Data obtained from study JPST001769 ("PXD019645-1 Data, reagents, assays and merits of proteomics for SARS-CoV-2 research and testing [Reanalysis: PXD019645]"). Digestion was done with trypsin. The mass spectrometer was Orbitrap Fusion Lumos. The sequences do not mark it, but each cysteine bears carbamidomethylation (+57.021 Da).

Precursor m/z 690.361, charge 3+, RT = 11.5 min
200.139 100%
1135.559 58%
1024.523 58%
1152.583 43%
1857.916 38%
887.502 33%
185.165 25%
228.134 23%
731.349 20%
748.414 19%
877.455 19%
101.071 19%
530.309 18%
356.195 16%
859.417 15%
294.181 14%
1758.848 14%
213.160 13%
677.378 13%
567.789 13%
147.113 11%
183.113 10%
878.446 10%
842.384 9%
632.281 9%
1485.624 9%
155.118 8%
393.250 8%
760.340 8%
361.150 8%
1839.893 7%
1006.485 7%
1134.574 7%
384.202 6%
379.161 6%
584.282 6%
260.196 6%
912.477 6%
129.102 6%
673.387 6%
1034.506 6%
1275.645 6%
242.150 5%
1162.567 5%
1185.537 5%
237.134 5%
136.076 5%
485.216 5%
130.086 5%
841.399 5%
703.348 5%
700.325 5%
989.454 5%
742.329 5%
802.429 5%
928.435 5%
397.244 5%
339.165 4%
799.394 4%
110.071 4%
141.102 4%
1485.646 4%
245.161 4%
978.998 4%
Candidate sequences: unassigned